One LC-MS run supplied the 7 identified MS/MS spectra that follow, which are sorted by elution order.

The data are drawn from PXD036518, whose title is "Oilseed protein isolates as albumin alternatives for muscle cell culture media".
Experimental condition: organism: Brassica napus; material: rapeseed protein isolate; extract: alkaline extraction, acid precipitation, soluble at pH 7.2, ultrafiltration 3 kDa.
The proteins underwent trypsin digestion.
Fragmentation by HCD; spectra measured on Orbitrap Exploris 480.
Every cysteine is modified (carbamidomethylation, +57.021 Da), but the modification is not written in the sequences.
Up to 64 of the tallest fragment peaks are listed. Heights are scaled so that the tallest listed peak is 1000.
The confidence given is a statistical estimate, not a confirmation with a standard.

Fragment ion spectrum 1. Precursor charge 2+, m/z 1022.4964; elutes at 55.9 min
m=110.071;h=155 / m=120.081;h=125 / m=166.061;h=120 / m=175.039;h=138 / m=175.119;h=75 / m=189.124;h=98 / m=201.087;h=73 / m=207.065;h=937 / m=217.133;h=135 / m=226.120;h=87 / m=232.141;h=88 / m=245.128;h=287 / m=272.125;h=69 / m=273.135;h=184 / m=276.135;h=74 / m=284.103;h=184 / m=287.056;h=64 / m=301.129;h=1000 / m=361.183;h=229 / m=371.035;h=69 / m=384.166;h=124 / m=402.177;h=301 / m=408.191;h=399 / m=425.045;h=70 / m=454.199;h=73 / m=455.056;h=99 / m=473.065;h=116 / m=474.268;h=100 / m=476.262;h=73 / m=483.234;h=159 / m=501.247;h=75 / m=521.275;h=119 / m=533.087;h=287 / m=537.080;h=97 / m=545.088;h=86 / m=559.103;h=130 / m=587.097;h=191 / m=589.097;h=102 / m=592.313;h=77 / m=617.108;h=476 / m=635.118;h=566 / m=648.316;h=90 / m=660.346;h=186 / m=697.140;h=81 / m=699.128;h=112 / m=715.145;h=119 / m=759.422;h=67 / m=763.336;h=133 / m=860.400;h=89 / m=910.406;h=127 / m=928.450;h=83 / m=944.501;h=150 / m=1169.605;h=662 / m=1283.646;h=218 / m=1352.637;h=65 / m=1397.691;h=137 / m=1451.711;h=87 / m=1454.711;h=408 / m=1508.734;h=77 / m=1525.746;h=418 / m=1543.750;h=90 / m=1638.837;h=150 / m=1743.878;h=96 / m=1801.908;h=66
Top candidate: YHTVFDFGKEQVGFAEAV
Estimated confidence: secure, 99%
Close rivals: nothing close
Observed mass: 2042.978 Da
Peak labels:
m=110.071;h=155 "imm H" / m=120.081;h=125 "imm F" / m=166.061;h=120 "?" / m=175.039;h=138 "?" / m=175.119;h=75 "?" / m=189.124;h=98 "y2" / m=201.087;h=73 "?" / m=207.065;h=937 "?" / m=217.133;h=135 "?" / m=226.120;h=87 "?" / m=232.141;h=88 "?" / m=245.128;h=287 "?" / m=272.125;h=69 "int(AEA)" / m=273.135;h=184 "a2" / m=276.135;h=74 "int(GFA)" / m=284.103;h=184 "?" / m=287.056;h=64 "?" / m=301.129;h=1000 "b2" / m=361.183;h=229 "?" / m=371.035;h=69 "?" / m=384.166;h=124 "b3-18" / m=402.177;h=301 "b3" / m=408.191;h=399 "?" / m=425.045;h=70 "?" / m=454.199;h=73 "?" / m=455.056;h=99 "?" / m=473.065;h=116 "?" / m=474.268;h=100 "?" / m=476.262;h=73 "?" / m=483.234;h=159 "b4-18" / m=501.247;h=75 "b4" / m=521.275;h=119 "?" / m=533.087;h=287 "?" / m=537.080;h=97 "?" / m=545.088;h=86 "?" / m=559.103;h=130 "?" / m=587.097;h=191 "?" / m=589.097;h=102 "?" / m=592.313;h=77 "?" / m=617.108;h=476 "?" / m=635.118;h=566 "?" / m=648.316;h=90 "b5" / m=660.346;h=186 "?" / m=697.140;h=81 "?" / m=699.128;h=112 "?" / m=715.145;h=119 "?" / m=759.422;h=67 "?" / m=763.336;h=133 "b6" / m=860.400;h=89 "?" / m=910.406;h=127 "b7" / m=928.450;h=83 "b16^2" / m=944.501;h=150 "?" / m=1169.605;h=662 "?" / m=1283.646;h=218 "?" / m=1352.637;h=65 "b11" / m=1397.691;h=137 "?" / m=1451.711;h=87 "b12" / m=1454.711;h=408 "?" / m=1508.734;h=77 "b13" / m=1525.746;h=418 "y14-18" / m=1543.750;h=90 "y14" / m=1638.837;h=150 "?" / m=1743.878;h=96 "y16" / m=1801.908;h=66 "?"

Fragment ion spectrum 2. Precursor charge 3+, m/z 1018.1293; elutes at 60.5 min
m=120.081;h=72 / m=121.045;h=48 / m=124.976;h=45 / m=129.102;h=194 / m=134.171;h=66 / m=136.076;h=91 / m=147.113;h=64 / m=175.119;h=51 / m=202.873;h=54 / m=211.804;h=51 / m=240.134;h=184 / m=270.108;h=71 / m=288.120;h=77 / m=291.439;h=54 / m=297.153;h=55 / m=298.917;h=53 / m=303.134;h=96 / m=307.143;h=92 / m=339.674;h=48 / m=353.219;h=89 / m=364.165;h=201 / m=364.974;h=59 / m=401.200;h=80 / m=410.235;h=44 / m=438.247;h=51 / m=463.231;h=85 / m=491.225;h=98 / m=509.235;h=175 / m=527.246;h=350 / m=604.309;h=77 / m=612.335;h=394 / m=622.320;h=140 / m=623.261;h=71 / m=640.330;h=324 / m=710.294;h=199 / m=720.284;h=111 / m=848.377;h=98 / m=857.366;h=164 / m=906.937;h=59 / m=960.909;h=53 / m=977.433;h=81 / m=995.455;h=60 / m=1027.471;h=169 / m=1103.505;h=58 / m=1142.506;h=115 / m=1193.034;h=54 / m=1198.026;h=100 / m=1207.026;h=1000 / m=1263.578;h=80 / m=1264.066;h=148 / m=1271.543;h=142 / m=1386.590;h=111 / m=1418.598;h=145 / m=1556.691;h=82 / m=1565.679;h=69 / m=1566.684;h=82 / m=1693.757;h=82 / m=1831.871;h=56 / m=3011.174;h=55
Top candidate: (pyro)-QKGTEIPGTGEYDKFFEDGIFSCVGCK
Estimated confidence: secure, 99%
Close rivals: nothing close
Observed mass: 3051.366 Da
Peak labels:
m=120.081;h=72 "imm F" / m=121.045;h=48 "?" / m=124.976;h=45 "?" / m=129.102;h=194 "y1-18" / m=134.171;h=66 "?" / m=136.076;h=91 "imm Y" / m=147.113;h=64 "y1" / m=175.119;h=51 "?" / m=202.873;h=54 "?" / m=211.804;h=51 "?" / m=240.134;h=184 "b2" / m=270.108;h=71 "int(GTE-18)" / m=288.120;h=77 "int(GTE)" / m=291.439;h=54 "?" / m=297.153;h=55 "b3" / m=298.917;h=53 "?" / m=303.134;h=96 "?" / m=307.143;h=92 "y2" / m=339.674;h=48 "?" / m=353.219;h=89 "?" / m=364.165;h=201 "y3" / m=364.974;h=59 "?" / m=401.200;h=80 "int(GTEI)" / m=410.235;h=44 "?" / m=438.247;h=51 "?" / m=463.231;h=85 "y4" / m=491.225;h=98 "?" / m=509.235;h=175 "b5-18" / m=527.246;h=350 "b5" / m=604.309;h=77 "?" / m=612.335;h=394 "a6" / m=622.320;h=140 "b6-18" / m=623.261;h=71 "y5" / m=640.330;h=324 "b6" / m=710.294;h=199 "y6" / m=720.284;h=111 "?" / m=848.377;h=98 "?" / m=857.366;h=164 "y7" / m=906.937;h=59 "?" / m=960.909;h=53 "?" / m=977.433;h=81 "y16-18^2" / m=995.455;h=60 "?" / m=1027.471;h=169 "y9" / m=1103.505;h=58 "?" / m=1142.506;h=115 "y10" / m=1193.034;h=54 "?" / m=1198.026;h=100 "y21-18^2" / m=1207.026;h=1000 "y21^2" / m=1263.578;h=80 "y22^2" / m=1264.066;h=148 "?" / m=1271.543;h=142 "y11" / m=1386.590;h=111 "?" / m=1418.598;h=145 "y12" / m=1556.691;h=82 "?" / m=1565.679;h=69 "y13" / m=1566.684;h=82 "y13 iso1" / m=1693.757;h=82 "y14" / m=1831.871;h=56 "?" / m=3011.174;h=55 "?"

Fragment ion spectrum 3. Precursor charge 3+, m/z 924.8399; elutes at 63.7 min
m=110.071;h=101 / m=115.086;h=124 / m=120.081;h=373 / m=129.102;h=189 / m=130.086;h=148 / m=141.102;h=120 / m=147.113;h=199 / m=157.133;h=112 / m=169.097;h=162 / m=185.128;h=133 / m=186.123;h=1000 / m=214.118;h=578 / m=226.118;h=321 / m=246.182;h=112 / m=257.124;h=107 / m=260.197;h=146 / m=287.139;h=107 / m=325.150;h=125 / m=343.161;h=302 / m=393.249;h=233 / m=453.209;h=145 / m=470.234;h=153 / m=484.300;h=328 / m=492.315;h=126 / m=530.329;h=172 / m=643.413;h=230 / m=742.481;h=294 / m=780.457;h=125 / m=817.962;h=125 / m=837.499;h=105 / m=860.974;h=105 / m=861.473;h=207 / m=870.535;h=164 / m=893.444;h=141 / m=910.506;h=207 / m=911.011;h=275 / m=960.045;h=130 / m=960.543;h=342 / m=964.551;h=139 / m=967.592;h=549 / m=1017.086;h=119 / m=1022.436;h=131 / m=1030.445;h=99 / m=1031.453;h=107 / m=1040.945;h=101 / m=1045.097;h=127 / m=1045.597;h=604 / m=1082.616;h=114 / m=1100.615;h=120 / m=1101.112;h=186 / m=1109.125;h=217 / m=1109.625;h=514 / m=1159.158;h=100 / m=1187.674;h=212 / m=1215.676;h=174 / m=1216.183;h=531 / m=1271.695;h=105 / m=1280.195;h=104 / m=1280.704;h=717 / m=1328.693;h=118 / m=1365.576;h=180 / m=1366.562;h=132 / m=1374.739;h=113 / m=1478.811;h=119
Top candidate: NVEGGVQGLVVSRPPFATPFEVVFVK
Estimated confidence: probable, 90%
Close rivals: nothing close
Observed mass: 2771.498 Da
Peak labels:
m=110.071;h=101 "?" / m=115.086;h=124 "?" / m=120.081;h=373 "imm F" / m=129.102;h=189 "y1-18" / m=130.086;h=148 "y1-17" / m=141.102;h=120 "?" / m=147.113;h=199 "y1" / m=157.133;h=112 "?" / m=169.097;h=162 "?" / m=185.128;h=133 "?" / m=186.123;h=1000 "a2" / m=214.118;h=578 "b2" / m=226.118;h=321 "?" / m=246.182;h=112 "y2" / m=257.124;h=107 "?" / m=260.197;h=146 "?" / m=287.139;h=107 "?" / m=325.150;h=125 "b3-18" / m=343.161;h=302 "b3" / m=393.249;h=233 "y3" / m=453.209;h=145 "?" / m=470.234;h=153 "?" / m=484.300;h=328 "?" / m=492.315;h=126 "y4" / m=530.329;h=172 "?" / m=643.413;h=230 "?" / m=742.481;h=294 "?" / m=780.457;h=125 "?" / m=817.962;h=125 "?" / m=837.499;h=105 "?" / m=860.974;h=105 "y15^2" / m=861.473;h=207 "y15^2 iso1" / m=870.535;h=164 "?" / m=893.444;h=141 "?" / m=910.506;h=207 "y16^2" / m=911.011;h=275 "y16^2 iso1" / m=960.045;h=130 "y17^2" / m=960.543;h=342 "?" / m=964.551;h=139 "y8" / m=967.592;h=549 "?" / m=1017.086;h=119 "?" / m=1022.436;h=131 "?" / m=1030.445;h=99 "?" / m=1031.453;h=107 "?" / m=1040.945;h=101 "?" / m=1045.097;h=127 "y19^2" / m=1045.597;h=604 "?" / m=1082.616;h=114 "?" / m=1100.615;h=120 "y20-17^2" / m=1101.112;h=186 "y20-17^2 iso1" / m=1109.125;h=217 "y20^2" / m=1109.625;h=514 "y20^2 iso1" / m=1159.158;h=100 "?" / m=1187.674;h=212 "?" / m=1215.676;h=174 "y23^2" / m=1216.183;h=531 "?" / m=1271.695;h=105 "y24-17^2" / m=1280.195;h=104 "y24^2" / m=1280.704;h=717 "?" / m=1328.693;h=118 "?" / m=1365.576;h=180 "?" / m=1366.562;h=132 "?" / m=1374.739;h=113 "b14-18" / m=1478.811;h=119 "?"

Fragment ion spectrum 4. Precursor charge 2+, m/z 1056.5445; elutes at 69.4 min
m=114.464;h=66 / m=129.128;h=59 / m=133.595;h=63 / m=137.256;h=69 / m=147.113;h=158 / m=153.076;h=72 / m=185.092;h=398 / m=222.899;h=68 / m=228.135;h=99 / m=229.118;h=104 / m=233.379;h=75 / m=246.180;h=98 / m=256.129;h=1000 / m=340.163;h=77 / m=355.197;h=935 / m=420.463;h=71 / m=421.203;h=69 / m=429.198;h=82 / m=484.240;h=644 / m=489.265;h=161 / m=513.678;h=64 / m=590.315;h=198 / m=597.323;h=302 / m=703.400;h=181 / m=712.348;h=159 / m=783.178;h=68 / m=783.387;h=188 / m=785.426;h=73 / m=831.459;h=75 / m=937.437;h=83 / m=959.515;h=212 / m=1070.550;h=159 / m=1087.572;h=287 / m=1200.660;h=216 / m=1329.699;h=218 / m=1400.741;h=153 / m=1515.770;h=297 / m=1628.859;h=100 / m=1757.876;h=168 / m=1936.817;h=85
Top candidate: (ac)-AAAVEIDAEIQQQLTNEVK
Estimated confidence: secure, 99%
Close rivals: nothing close
Observed mass: 2111.074 Da
Peak labels:
m=114.464;h=66 "?" / m=129.128;h=59 "?" / m=133.595;h=63 "?" / m=137.256;h=69 "?" / m=147.113;h=158 "y1" / m=153.076;h=72 "?" / m=185.092;h=398 "b2" / m=222.899;h=68 "?" / m=228.135;h=99 "a3" / m=229.118;h=104 "int(VE)" / m=233.379;h=75 "?" / m=246.180;h=98 "y2" / m=256.129;h=1000 "b3" / m=340.163;h=77 "?" / m=355.197;h=935 "b4" / m=420.463;h=71 "?" / m=421.203;h=69 "?" / m=429.198;h=82 "int(EIDA)" / m=484.240;h=644 "b5" / m=489.265;h=161 "y4" / m=513.678;h=64 "?" / m=590.315;h=198 "y5" / m=597.323;h=302 "b6" / m=703.400;h=181 "y6" / m=712.348;h=159 "b7" / m=783.178;h=68 "?" / m=783.387;h=188 "b8" / m=785.426;h=73 "?" / m=831.459;h=75 "y7" / m=937.437;h=83 "?" / m=959.515;h=212 "y8" / m=1070.550;h=159 "y9-17" / m=1087.572;h=287 "y9" / m=1200.660;h=216 "y10" / m=1329.699;h=218 "y11" / m=1400.741;h=153 "y12" / m=1515.770;h=297 "y13" / m=1628.859;h=100 "y14" / m=1757.876;h=168 "y15" / m=1936.817;h=85 "?"

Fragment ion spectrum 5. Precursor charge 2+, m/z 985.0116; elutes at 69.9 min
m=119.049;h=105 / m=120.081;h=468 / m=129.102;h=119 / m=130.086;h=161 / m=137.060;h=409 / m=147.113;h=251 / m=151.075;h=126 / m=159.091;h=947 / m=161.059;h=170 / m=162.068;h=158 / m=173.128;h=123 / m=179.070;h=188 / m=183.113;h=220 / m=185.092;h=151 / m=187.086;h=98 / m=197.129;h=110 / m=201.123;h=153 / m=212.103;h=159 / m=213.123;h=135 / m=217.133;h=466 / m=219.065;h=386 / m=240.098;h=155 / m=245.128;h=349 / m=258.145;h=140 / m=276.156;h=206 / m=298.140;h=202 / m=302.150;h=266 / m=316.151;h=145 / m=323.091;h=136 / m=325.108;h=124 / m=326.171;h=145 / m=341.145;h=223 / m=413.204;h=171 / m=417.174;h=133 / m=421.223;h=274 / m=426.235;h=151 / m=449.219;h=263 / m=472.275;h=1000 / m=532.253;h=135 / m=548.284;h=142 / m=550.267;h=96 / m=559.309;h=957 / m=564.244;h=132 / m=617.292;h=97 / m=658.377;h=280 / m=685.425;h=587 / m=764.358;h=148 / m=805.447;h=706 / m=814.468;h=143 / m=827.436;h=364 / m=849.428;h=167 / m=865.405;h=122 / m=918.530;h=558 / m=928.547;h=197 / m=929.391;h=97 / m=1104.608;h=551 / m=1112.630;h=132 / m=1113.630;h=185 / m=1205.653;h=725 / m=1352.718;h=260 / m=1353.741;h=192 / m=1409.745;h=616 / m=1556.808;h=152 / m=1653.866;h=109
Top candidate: VTDPFGFTWIFVSPVEK
Estimated confidence: secure, 99%
Close rivals: nothing close
Observed mass: 1968.009 Da
Peak labels:
m=119.049;h=105 "?" / m=120.081;h=468 "imm F" / m=129.102;h=119 "y1-18" / m=130.086;h=161 "y1-17" / m=137.060;h=409 "?" / m=147.113;h=251 "y1" / m=151.075;h=126 "?" / m=159.091;h=947 "imm W" / m=161.059;h=170 "?" / m=162.068;h=158 "?" / m=173.128;h=123 "a2" / m=179.070;h=188 "?" / m=183.113;h=220 "b2-18" / m=185.092;h=151 "int(SP)" / m=187.086;h=98 "?" / m=197.129;h=110 "int(PV)" / m=201.123;h=153 "b2" / m=212.103;h=159 "?" / m=213.123;h=135 "?" / m=217.133;h=466 "int(PF-28)" / m=219.065;h=386 "?" / m=240.098;h=155 "?" / m=245.128;h=349 "int(PF)" / m=258.145;h=140 "y2-18" / m=276.156;h=206 "y2" / m=298.140;h=202 "b3-18" / m=302.150;h=266 "int(PFG)" / m=316.151;h=145 "b3" / m=323.091;h=136 "?" / m=325.108;h=124 "?" / m=326.171;h=145 "int(PVE)" / m=341.145;h=223 "?" / m=413.204;h=171 "b4" / m=417.174;h=133 "int(DPFG)" / m=421.223;h=274 "?" / m=426.235;h=151 "?" / m=449.219;h=263 "int(PFGF)" / m=472.275;h=1000 "y4" / m=532.253;h=135 "?" / m=548.284;h=142 "int(FTWI)" / m=550.267;h=96 "int(PFGFT)" / m=559.309;h=957 "y5" / m=564.244;h=132 "?" / m=617.292;h=97 "b6" / m=658.377;h=280 "y6" / m=685.425;h=587 "?" / m=764.358;h=148 "b7" / m=805.447;h=706 "y7" / m=814.468;h=143 "?" / m=827.436;h=364 "y14^2" / m=849.428;h=167 "?" / m=865.405;h=122 "b8" / m=918.530;h=558 "y8" / m=928.547;h=197 "?" / m=929.391;h=97 "?" / m=1104.608;h=551 "y9" / m=1112.630;h=132 "?" / m=1113.630;h=185 "?" / m=1205.653;h=725 "y10" / m=1352.718;h=260 "y11" / m=1353.741;h=192 "?" / m=1409.745;h=616 "y12" / m=1556.808;h=152 "y13" / m=1653.866;h=109 "y14"

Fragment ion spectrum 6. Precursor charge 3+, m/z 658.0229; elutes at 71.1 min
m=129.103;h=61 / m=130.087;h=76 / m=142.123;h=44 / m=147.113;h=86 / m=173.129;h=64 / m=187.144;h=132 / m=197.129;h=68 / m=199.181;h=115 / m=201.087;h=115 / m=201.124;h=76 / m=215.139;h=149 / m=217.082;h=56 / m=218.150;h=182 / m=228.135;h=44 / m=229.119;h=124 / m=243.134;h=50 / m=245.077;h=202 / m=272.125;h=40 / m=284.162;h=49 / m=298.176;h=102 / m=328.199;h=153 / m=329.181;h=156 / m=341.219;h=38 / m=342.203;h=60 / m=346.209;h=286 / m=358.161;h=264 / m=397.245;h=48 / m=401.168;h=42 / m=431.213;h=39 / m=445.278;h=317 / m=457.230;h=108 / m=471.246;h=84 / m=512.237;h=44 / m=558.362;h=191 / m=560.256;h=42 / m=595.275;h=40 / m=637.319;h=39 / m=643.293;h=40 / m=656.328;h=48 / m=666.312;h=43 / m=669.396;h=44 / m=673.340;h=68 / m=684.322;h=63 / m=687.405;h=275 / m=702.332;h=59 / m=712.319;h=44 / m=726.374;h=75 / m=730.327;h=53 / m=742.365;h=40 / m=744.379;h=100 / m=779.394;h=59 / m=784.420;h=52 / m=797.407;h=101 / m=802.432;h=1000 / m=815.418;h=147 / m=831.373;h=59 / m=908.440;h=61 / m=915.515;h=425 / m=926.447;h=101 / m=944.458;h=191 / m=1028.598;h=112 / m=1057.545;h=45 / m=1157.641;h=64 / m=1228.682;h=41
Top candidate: ITTVEEAAELIDELVQAK
Estimated confidence: secure, 99%
Close rivals: nothing close
Taxon: Brassica napus; Observed mass: 1971.047 Da
Peak labels:
m=129.103;h=61 "y1-18" / m=130.087;h=76 "y1-17" / m=142.123;h=44 "?" / m=147.113;h=86 "y1" / m=173.129;h=64 "?" / m=187.144;h=132 "a2" / m=197.129;h=68 "b2-18" / m=199.181;h=115 "?" / m=201.087;h=115 "int(EA)" / m=201.124;h=76 "y2-17" / m=215.139;h=149 "b2" / m=217.082;h=56 "int(DE-28)" / m=218.150;h=182 "y2" / m=228.135;h=44 "int(VQ)" / m=229.119;h=124 "int(VE)" / m=243.134;h=50 "int(EL)" / m=245.077;h=202 "int(DE)" / m=272.125;h=40 "int(EAA)" / m=284.162;h=49 "?" / m=298.176;h=102 "b3-18" / m=328.199;h=153 "y3-18" / m=329.181;h=156 "y3-17" / m=341.219;h=38 "int(LVQ)" / m=342.203;h=60 "int(LID)" / m=346.209;h=286 "y3" / m=358.161;h=264 "int(VEE)" / m=397.245;h=48 "b4-18" / m=401.168;h=42 "int(EEAA)" / m=431.213;h=39 "int(TTVE)" / m=445.278;h=317 "y4" / m=457.230;h=108 "int(DELV)" / m=471.246;h=84 "int(ELID)" / m=512.237;h=44 "?" / m=558.362;h=191 "y5" / m=560.256;h=42 "?" / m=595.275;h=40 "?" / m=637.319;h=39 "?" / m=643.293;h=40 "?" / m=656.328;h=48 "?" / m=666.312;h=43 "?" / m=669.396;h=44 "y6-18" / m=673.340;h=68 "b6" / m=684.322;h=63 "?" / m=687.405;h=275 "y6" / m=702.332;h=59 "?" / m=712.319;h=44 "?" / m=726.374;h=75 "b7-18" / m=730.327;h=53 "?" / m=742.365;h=40 "?" / m=744.379;h=100 "b7" / m=779.394;h=59 "?" / m=784.420;h=52 "y7-18" / m=797.407;h=101 "b8-18" / m=802.432;h=1000 "y7" / m=815.418;h=147 "b8" / m=831.373;h=59 "?" / m=908.440;h=61 "?" / m=915.515;h=425 "y8" / m=926.447;h=101 "b9-18" / m=944.458;h=191 "b9" / m=1028.598;h=112 "y9" / m=1057.545;h=45 "b10" / m=1157.641;h=64 "y10" / m=1228.682;h=41 "y11"

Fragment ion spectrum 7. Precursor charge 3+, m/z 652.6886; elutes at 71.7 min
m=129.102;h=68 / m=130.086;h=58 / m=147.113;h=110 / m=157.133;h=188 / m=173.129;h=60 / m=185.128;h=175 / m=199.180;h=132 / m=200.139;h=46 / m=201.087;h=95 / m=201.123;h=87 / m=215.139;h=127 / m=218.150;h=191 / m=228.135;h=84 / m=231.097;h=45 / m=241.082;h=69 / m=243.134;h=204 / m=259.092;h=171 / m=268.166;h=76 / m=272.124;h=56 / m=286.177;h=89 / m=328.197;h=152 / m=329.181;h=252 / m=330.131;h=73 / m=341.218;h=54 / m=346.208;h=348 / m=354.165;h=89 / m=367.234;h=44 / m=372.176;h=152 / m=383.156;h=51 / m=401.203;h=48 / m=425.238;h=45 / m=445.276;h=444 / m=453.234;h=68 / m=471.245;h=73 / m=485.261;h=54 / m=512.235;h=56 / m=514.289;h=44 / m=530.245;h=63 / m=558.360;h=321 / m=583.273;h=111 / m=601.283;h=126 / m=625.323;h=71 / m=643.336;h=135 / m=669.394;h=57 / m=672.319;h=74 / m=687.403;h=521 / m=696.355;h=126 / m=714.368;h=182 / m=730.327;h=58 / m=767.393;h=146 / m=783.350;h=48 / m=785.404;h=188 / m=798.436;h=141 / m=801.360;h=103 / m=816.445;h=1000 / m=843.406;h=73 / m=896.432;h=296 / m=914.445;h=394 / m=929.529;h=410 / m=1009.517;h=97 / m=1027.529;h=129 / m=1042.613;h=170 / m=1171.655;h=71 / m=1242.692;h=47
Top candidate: IATVEEAAELIEELVQAK
Estimated confidence: secure, 99%
Close rivals: nothing close
Observed mass: 1955.044 Da
Peak labels:
m=129.102;h=68 "y1-18" / m=130.086;h=58 "y1-17" / m=147.113;h=110 "y1" / m=157.133;h=188 "a2" / m=173.129;h=60 "?" / m=185.128;h=175 "b2" / m=199.180;h=132 "?" / m=200.139;h=46 "y2-18" / m=201.087;h=95 "int(EA)" / m=201.123;h=87 "y2-17" / m=215.139;h=127 "int(EL-28)" / m=218.150;h=191 "y2" / m=228.135;h=84 "int(VQ)" / m=231.097;h=45 "int(EE-28)" / m=241.082;h=69 "int(EE-18)" / m=243.134;h=204 "int(EL)" / m=259.092;h=171 "int(EE)" / m=268.166;h=76 "b3-18" / m=272.124;h=56 "int(EAA)" / m=286.177;h=89 "b3" / m=328.197;h=152 "y3-18" / m=329.181;h=252 "y3-17" / m=330.131;h=73 "int(EEA)" / m=341.218;h=54 "int(LVQ)" / m=346.208;h=348 "y3" / m=354.165;h=89 "int(IEE-18)" / m=367.234;h=44 "b4-18" / m=372.176;h=152 "int(IEE)" / m=383.156;h=51 "?" / m=401.203;h=48 "int(ATVE)" / m=425.238;h=45 "?" / m=445.276;h=444 "y4" / m=453.234;h=68 "?" / m=471.245;h=73 "int(EELV)" / m=485.261;h=54 "int(ELIE)" / m=512.235;h=56 "?" / m=514.289;h=44 "b5" / m=530.245;h=63 "?" / m=558.360;h=321 "y5" / m=583.273;h=111 "?" / m=601.283;h=126 "?" / m=625.323;h=71 "b6-18" / m=643.336;h=135 "?" / m=669.394;h=57 "y6-18" / m=672.319;h=74 "?" / m=687.403;h=521 "y6" / m=696.355;h=126 "b7-18" / m=714.368;h=182 "b7" / m=730.327;h=58 "?" / m=767.393;h=146 "b8-18" / m=783.350;h=48 "?" / m=785.404;h=188 "b8" / m=798.436;h=141 "y7-18" / m=801.360;h=103 "?" / m=816.445;h=1000 "y7" / m=843.406;h=73 "?" / m=896.432;h=296 "b9-18" / m=914.445;h=394 "b9" / m=929.529;h=410 "y8" / m=1009.517;h=97 "b10-18" / m=1027.529;h=129 "b10" / m=1042.613;h=170 "y9" / m=1171.655;h=71 "y10" / m=1242.692;h=47 "y11"